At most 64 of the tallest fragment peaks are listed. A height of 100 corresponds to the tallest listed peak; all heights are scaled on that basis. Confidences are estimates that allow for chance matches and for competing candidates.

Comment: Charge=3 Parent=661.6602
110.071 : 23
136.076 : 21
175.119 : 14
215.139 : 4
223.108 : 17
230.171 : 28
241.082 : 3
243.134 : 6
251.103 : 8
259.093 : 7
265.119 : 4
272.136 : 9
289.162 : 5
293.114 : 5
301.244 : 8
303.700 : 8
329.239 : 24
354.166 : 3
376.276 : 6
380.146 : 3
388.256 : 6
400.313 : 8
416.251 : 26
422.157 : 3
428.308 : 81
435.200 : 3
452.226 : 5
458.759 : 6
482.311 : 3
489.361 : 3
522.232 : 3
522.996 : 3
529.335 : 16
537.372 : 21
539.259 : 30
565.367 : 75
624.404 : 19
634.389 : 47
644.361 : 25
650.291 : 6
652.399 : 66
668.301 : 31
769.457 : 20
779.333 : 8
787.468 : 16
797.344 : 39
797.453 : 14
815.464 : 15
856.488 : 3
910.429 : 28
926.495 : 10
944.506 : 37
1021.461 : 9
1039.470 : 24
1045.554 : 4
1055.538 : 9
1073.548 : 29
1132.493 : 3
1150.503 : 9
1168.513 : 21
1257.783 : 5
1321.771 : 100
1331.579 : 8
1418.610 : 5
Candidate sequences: {"(+229.16)-VVHSYEELEESYNR": "99%"}
Mods: a TMT 6/10/11-plex tag on the N-terminus; Chemical formula: C84[13C]4H132N21[15N]O30; Calculated monoisotopic mass: 1981.9584 Da; Precursor error: +0.2 ppm; Bonds covered: 13 of 13; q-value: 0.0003; Measured neutral mass: 1981.959 Da
Peak identities:
110.071 : 23 <imm. H>
136.076 : 21 <imm. Y>
175.119 : 14 <y1>
215.139 : 4 <internal EL-CO>
223.108 : 17 <internal SY-CO>
230.171 : 28 <cleaved tag>
241.082 : 3 <internal EE-H2O>
243.134 : 6 <internal EL>
251.103 : 8 <internal SY>
259.093 : 7 <internal EE>
265.119 : 4 <internal YE-CO>
272.136 : 9 <y2-NH3>
289.162 : 5 <y2>
293.114 : 5 <internal YE>
301.244 : 8 <a1>
303.700 : 8 <?>
329.239 : 24 <b1>
354.166 : 3 <?>
376.276 : 6 <?>
380.146 : 3 <internal SYE>
388.256 : 6 <?>
400.313 : 8 <a2>
416.251 : 26 <?>
422.157 : 3 <internal YEE>
428.308 : 81 <b2>
435.200 : 3 <y3-NH3>
452.226 : 5 <y3>
458.759 : 6 <?>
482.311 : 3 <?>
489.361 : 3 <?>
522.232 : 3 <y4-NH3>
522.996 : 3 <?>
529.335 : 16 <?>
537.372 : 21 <a3>
539.259 : 30 <y4>
565.367 : 75 <b3>
624.404 : 19 <a4>
634.389 : 47 <b4-H2O>
644.361 : 25 <?>
650.291 : 6 <y5-H2O>
652.399 : 66 <b4>
668.301 : 31 <y5>
769.457 : 20 <?>
779.333 : 8 <y6-H2O>
787.468 : 16 <a5>
797.344 : 39 <y6>
797.453 : 14 <b5-H2O>
815.464 : 15 <b5>
856.488 : 3 <?>
910.429 : 28 <y7>
926.495 : 10 <b6-H2O>
944.506 : 37 <b6>
1021.461 : 9 <y8-H2O>
1039.470 : 24 <y8>
1045.554 : 4 <a7>
1055.538 : 9 <b7-H2O>
1073.548 : 29 <b7>
1132.493 : 3 <?>
1150.503 : 9 <y9-H2O>
1168.513 : 21 <y9>
1257.783 : 5 <?>
1321.771 : 100 <?>
1331.579 : 8 <y10>
1418.610 : 5 <y11>

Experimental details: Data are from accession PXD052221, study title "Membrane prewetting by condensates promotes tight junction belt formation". Species: Canis lupus familiaris. The sample: strain: MDCK-II. Protease for the digest: trypsin. Which instrument? Orbitrap Fusion Lumos.